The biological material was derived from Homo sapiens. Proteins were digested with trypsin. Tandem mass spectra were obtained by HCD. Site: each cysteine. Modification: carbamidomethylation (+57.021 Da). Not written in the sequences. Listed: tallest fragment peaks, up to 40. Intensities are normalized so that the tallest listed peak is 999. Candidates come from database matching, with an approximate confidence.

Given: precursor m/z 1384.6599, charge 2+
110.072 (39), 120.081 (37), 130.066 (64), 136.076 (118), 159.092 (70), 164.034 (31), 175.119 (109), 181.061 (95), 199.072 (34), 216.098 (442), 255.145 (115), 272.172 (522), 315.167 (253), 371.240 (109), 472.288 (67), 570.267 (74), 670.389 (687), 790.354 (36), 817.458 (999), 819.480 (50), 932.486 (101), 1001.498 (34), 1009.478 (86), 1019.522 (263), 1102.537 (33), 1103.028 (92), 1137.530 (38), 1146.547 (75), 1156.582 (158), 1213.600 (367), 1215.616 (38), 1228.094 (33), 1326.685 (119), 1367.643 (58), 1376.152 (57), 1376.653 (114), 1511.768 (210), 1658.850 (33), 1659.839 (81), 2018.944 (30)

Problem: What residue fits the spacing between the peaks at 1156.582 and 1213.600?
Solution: A gap of 57.018 fits glycine (G), residue mass 57.021.

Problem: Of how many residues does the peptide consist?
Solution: It contains 25 residues.

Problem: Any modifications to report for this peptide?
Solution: None.

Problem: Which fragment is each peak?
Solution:
175.12 → y1
272.17 → y2
371.24 → y3
472.29 → y4
670.39 → y6
817.46 → y7
932.49 → y8
1019.52 → y9
1156.58 → y10
1213.60 → y11
1326.69 → y12
1511.77 → y14
1102.54 → y20^2
216.10 → b2
315.17 → b3
255.15 → y2-NH3
1137.53 → y21-NH3^2
199.07 → b2-NH3
790.35 → b7-H2O
1376.15 → p-NH3^2
110.07 → imm H
120.08 → imm F
136.08 → imm Y
159.09 → imm W
1376.65 → p-NH3^2 13C

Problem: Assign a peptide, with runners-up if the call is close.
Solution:
  SQVYSWGSNTFGQLGHSDFPTTVPR 99%

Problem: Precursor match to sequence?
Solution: Since the calculated m/z is 1384.6568, the error works out to +2.2 ppm.

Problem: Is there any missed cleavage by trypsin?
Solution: Zero.

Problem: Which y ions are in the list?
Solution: y1, y2, y3, y4, y6, y7, y8, y9, y10, y11, y12, y14 and y20.